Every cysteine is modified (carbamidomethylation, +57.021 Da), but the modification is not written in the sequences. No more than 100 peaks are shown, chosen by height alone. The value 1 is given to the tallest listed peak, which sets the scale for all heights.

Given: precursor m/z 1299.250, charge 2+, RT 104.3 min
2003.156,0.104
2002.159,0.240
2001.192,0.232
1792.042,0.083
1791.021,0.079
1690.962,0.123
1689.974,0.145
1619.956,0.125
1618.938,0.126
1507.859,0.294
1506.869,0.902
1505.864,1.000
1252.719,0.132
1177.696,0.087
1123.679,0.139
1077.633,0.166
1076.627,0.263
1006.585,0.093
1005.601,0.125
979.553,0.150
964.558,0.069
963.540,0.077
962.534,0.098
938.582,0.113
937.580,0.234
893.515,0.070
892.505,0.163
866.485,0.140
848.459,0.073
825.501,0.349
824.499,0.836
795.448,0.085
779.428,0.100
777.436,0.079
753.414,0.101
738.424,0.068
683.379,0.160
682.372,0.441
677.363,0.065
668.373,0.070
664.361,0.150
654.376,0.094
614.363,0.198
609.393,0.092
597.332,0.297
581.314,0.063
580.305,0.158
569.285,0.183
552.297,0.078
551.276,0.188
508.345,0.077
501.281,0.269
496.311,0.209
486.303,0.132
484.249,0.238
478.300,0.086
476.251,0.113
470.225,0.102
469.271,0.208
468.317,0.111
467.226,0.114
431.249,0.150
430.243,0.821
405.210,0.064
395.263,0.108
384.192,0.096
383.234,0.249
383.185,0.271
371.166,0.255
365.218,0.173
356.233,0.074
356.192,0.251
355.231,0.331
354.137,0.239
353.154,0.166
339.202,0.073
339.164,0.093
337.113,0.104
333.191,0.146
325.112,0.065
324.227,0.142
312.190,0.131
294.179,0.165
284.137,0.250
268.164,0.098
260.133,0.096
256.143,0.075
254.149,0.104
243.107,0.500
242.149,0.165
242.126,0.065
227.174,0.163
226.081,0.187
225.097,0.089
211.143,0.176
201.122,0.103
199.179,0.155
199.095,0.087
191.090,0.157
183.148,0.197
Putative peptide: ILQNQPLTALPGVESVLPILAPWK (very strong)
PTMs: none
Molecular formula: C123H201N29O32
Calculated monoisotopic mass: 2596.4992 Da
Intensity explained: 62%
Cleavages seen: 16 of 23
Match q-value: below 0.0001
Protein match: Phospho-2-dehydro-3-deoxyheptonate aldolase (aroF, A0A0K2G860)
Organism: Nitrospira moscoviensis
Neutral mass: 2596.485 Da
Order not fixed by the main ion series: P6-L7, P11-V13, S15-V16, P18-I19, W23-K24
Ions assigned: 333.191 is y2 | 430.243 is y3 | 501.281 is y4 | 614.363 is y5 | 824.499 is y7 | 937.580 is y8 | 1123.679 is y10 | 1252.719 is y11 | 1505.864 is y14 | 1618.938 is y15 | 1689.974 is y16 | 1791.021 is y17 | 227.174 is b2 | 355.231 is b3 | 469.271 is b4 | 597.332 is b5 | 979.553 is b9 | 484.249 is y4-NH3 | 580.305 is b5-NH3 | 677.363 is b6-NH3 | 962.534 is b9-NH3 | 199.179 is a2 | 183.148 is internal PL-CO | 211.143 is internal PL | 242.149 is internal LQ | 243.107 is internal QN | 254.149 is internal PGV | 256.143 is internal PW-CO | 268.164 is internal LPG | 284.137 is internal PW | 294.179 is internal PLT-H2O | 312.190 is internal PLT | 324.227 is internal LPI | 339.202 is internal QPL | 356.192 is internal LQN | 371.166 is internal QNQ | 395.263 is internal PILA | 470.225 is internal PGVES | 496.311 is internal PLTAL | 569.285 is internal PGVESV | 356.233 is b3 iso1 | 431.249 is y3 iso1 | 581.314 is b5-NH3 iso1 | 825.501 is y7 iso1 | 938.582 is y8 iso1 | 963.540 is b9-NH3 iso1 | 1506.869 is y14 iso1 | 1507.859 is y14 iso2

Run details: The sample was taken from Nitrospira moscoviensis. Sample conditions: run type: fraction series; strain: M-1; genome: NZ_CP011801.1; material: cells; medium: NOB mineral salts medium with nitrite; setting: membrane bioreactor, steady state; extract: soluble protein fraction, high pH reversed-phase fractionated; fraction: high pH fraction 8. Cleaved with trypsin. Acquisition was done on Q Exactive.